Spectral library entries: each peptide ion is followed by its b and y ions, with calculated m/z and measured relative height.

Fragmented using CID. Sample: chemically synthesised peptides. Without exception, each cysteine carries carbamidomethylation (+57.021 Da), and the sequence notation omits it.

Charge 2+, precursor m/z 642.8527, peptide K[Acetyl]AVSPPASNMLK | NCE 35
    242.150|22 (b2)
    260.197|4 (y2)
    311.682|2 (b6^2)
    341.218|50 (b3)
    380.705|2 (y7^2)
    391.237|2 (y3)
    428.250|29 (b4)
    429.231|6 (y8^2)
    447.738|2 (b9^2)
    505.280|3 (y4)
    513.258|4 (b10^2)
    522.281|1 (y10^2)
    525.303|2 (b5)
    557.800|3 (y11^2)
    569.800|2 (b11^2)
    592.312|4 (y5)
    622.356|3 (b6)
    663.349|1 (y6)
    693.393|3 (b7)
    760.402|6 (y7)
    780.425|3 (b8)
    857.455|100 (y8)
    894.468|2 (b9)
    944.487|91 (y9)
    1025.508|8 (b10)
    1043.555|45 (y10)
    1114.593|2 (y11)
    1138.593|10 (b11)

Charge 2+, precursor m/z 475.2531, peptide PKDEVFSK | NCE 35
    147.113|4 (y1)
    226.155|23 (b2)
    234.145|10 (y2)
    240.644|2 (y4^2)
    305.166|1 (y5^2)
    341.182|16 (b3)
    358.684|2 (b6^2)
    362.679|2 (y6^2)
    381.213|18 (y3)
    402.200|5 (b7^2)
    426.727|26 (y7^2)
    480.282|5 (y4)
    569.293|13 (b5)
    609.324|22 (y5)
    716.361|16 (b6)
    724.351|100 (y6)
    803.393|14 (b7)
    852.446|20 (y7)

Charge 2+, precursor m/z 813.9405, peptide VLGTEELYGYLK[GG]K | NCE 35
    270.181|2 (b3)
    371.229|5 (b4)
    389.251|18 (y2)
    443.245|1 (y6^2)
    500.271|3 (b5)
    502.335|25 (y3)
    629.314|9 (b6)
    665.398|24 (y4)
    679.354|8 (y10^2)
    707.864|62 (y11^2)
    722.420|100 (y5)
    740.888|4 (b12^2)
    742.398|14 (b7)
    764.406|24 (y12^2)
    885.483|81 (y6)
    905.461|13 (b8)
    962.483|5 (b9)
    998.567|34 (y7)
    1125.546|7 (b10)
    1127.609|30 (y8)
    1238.630|8 (b11)
    1256.652|18 (y9)
    1357.700|3 (y10)
    1414.721|17 (y11)
    1480.768|15 (b12)

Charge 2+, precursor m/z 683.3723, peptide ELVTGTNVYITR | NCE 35
    243.134|12 (b2)
    276.167|19 (y2)
    342.202|15 (b3)
    383.216|1 (y6^2)
    389.251|26 (y3)
    443.250|9 (b4)
    500.271|4 (b5)
    512.775|20 (y9^2)
    552.314|79 (y4)
    562.309|42 (y10^2)
    601.319|4 (b6)
    618.851|2 (y11^2)
    651.382|18 (y5)
    715.362|2 (b7)
    765.425|37 (y6)
    814.430|11 (b8)
    866.473|27 (y7)
    923.495|71 (y8)
    977.494|7 (b9)
    1024.542|100 (y9)
    1090.578|7 (b10)
    1123.611|20 (y10)
    1191.626|2 (b11)

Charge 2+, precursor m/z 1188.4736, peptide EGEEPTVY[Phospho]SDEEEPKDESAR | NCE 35
    333.188|3 (y3)
    462.231|11 (y4)
    577.258|5 (y5)
    705.353|2 (y6)
    802.405|80 (y7)
    817.815|3 (y13^2)
    867.349|10 (y14^2)
    917.873|13 (y15^2)
    931.448|21 (y8)
    957.862|16 (b16^2)
    966.399|100 (y16^2)
    1022.383|22 (b17^2)
    1030.920|4 (y17^2)
    1060.491|12 (y9)
    1072.387|2 (b9)
    1095.442|2 (y18^2)
    1123.952|29 (y19^2)
    1304.560|6 (y11)
    1316.457|1 (b11)
    1391.592|21 (y12)
    1445.499|1 (b12)
    1574.542|16 (b13)
    1634.622|37 (y13)
    1799.689|4 (b15)
    1834.738|3 (y15)
    1914.716|2 (b16)
    1931.791|2 (y16)

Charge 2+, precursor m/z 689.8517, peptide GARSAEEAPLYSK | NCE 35
    234.145|22 (y2)
    285.167|5 (b3)
    372.199|5 (b4)
    386.683|6 (b8^2)
    397.208|38 (y3)
    435.209|30 (b9^2)
    443.236|7 (b5)
    468.737|1 (y8^2)
    491.751|13 (b10^2)
    510.292|5 (y4)
    572.279|30 (b6)
    573.283|33 (b11^2)
    607.345|82 (y5)
    616.799|35 (b12^2)
    625.822|25 (y11^2)
    661.341|6 (y12^2)
    678.382|34 (y6)
    701.321|52 (b7)
    772.358|100 (b8)
    807.425|18 (y7)
    869.411|4 (b9)
    936.467|10 (y8)
    982.495|94 (b10)
    1007.504|5 (y9)
    1094.536|13 (y10)
    1145.559|80 (b11)
    1232.591|31 (b12)
    1250.638|12 (y11)

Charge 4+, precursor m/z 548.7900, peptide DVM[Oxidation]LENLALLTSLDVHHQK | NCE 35
    215.103|7 (b2)
    275.171|2 (y2)
    324.682|5 (y5^2)
    362.138|6 (b3)
    382.196|2 (y6^2)
    393.216|10 (y10^3)
    412.230|1 (y3)
    430.910|28 (y11^3)
    438.738|6 (y7^2)
    454.589|16 (y12^3)
    475.222|2 (b4)
    482.254|17 (y8^2)
    492.284|4 (y13^3)
    530.298|7 (y14^3)
    532.778|100 (y9^2)
    573.313|2 (y15^3)
    589.320|68 (y10^2)
    604.265|4 (b5)
    611.007|23 (y16^3)
    645.862|89 (y11^2)
    648.358|6 (y5)
    660.019|70 (y17^3)
    681.380|70 (y12^2)
    682.682|16 (b18^3)
    718.308|20 (b6)
    737.922|4 (y13^2)
    794.944|5 (y14^2)
    831.392|23 (b7)
    902.429|22 (b8)
    1015.513|11 (b9)

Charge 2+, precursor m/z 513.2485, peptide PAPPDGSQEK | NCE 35
    169.097|1 (b2)
    429.204|100 (y8^2)
    548.267|2 (y5)
    760.347|2 (y7)
    857.400|8 (y8)